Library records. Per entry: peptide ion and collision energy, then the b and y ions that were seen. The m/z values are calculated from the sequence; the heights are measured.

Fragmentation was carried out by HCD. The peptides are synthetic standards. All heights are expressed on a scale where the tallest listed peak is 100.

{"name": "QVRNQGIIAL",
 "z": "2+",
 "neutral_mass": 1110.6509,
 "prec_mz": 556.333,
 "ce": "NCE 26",
 "mz": [132.102, 203.139, 316.223, 342.183, 384.235, 398.725, 455.267, 490.785, 498.278, 626.337, 683.358, 796.442, 884.531, 909.526, 980.564],
 "rel": [12, 41, 12, 19, 1, 56, 35, 18, 2, 3, 23, 100, 5, 57, 16],
 "ann": ["y(1)", "y(2)", "y(3)", "b(6)(2+)", "b(3)", "b(7)(2+)", "b(8)(2+)", "b(9)(2+)", "b(4)", "b(5)", "b(6)", "b(7)", "y(8)", "b(8)", "b(9)"]}

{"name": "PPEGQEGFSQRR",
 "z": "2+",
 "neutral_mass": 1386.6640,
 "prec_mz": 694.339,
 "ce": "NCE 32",
 "mz": [175.119, 195.113, 324.155, 375.704, 509.235, 532.765, 597.286, 607.283, 638.278, 645.813, 750.401, 1064.523, 1193.566, 1213.560],
 "rel": [62, 3, 8, 3, 3, 58, 29, 5, 15, 100, 14, 4, 3, 39],
 "ann": ["y(1)", "b(2)", "b(3)", "y(6)(2+)", "b(5)", "y(9)(2+)", "y(10)(2+)", "b(11)(2+)", "b(6)", "y(11)(2+)", "y(6)", "y(9)", "y(10)", "b(11)"]}

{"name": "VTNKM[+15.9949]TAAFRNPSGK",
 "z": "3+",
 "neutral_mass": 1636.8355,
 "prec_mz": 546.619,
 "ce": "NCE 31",
 "mz": [147.113, 201.123, 204.134, 388.219, 438.738, 474.257, 502.262, 524.780, 598.298, 625.819, 658.363, 662.346, 719.367, 746.372, 769.891, 805.432, 876.469, 1048.553, 1195.589],
 "rel": [50, 32, 22, 27, 13, 14, 15, 37, 99, 21, 15, 91, 100, 16, 91, 23, 36, 18, 18],
 "ann": ["y(1)", "b(2)", "y(2)", "y(4)", "y(8)(2+)", "y(9)(2+)", "y(5)", "y(10)(2+)", "y(11)(2+)", "b(11)(2+)", "y(6)", "y(12)(2+)", "y(13)(2+)", "b(14)(2+)", "y(14)(2+)", "y(7)", "y(8)", "y(10)", "y(11)"]}

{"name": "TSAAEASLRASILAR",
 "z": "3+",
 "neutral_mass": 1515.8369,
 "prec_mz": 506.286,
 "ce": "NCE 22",
 "mz": [175.119, 189.087, 260.124, 331.161, 359.240, 393.751, 444.233, 450.293, 460.204, 472.324, 479.751, 493.809, 523.267, 529.327, 531.241, 559.356, 593.849, 629.367, 664.886, 708.402],
 "rel": [1, 19, 4, 3, 1, 1, 1, 1, 2, 1, 1, 5, 1, 14, 1, 1, 24, 39, 100, 19],
 "ann": ["y(1)", "b(2)", "b(3)", "b(4)", "y(3)", "y(7)(2+)", "b(9)(2+)", "y(8)(2+)", "b(5)", "y(4)", "b(10)(2+)", "y(9)(2+)", "b(11)(2+)", "y(10)(2+)", "b(6)", "y(5)", "y(11)(2+)", "y(12)(2+)", "y(13)(2+)", "y(14)(2+)"]}

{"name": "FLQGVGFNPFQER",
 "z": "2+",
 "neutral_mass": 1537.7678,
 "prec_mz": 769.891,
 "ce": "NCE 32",
 "mz": [175.119, 261.160, 304.162, 389.218, 395.696, 432.220, 446.240, 545.308, 579.289, 639.815, 676.341, 749.398, 790.384, 863.441, 937.453, 994.474, 1093.542, 1150.564, 1278.623],
 "rel": [9, 14, 10, 6, 2, 8, 6, 2, 3, 2, 51, 1, 27, 1, 18, 100, 17, 62, 21],
 "ann": ["y(1)", "b(2)", "y(2)", "b(3)", "y(6)(2+)", "y(3)", "b(4)", "b(5)", "y(4)", "y(11)(2+)", "y(5)", "b(7)", "y(6)", "b(8)", "y(7)", "y(8)", "y(9)", "y(10)", "y(11)"]}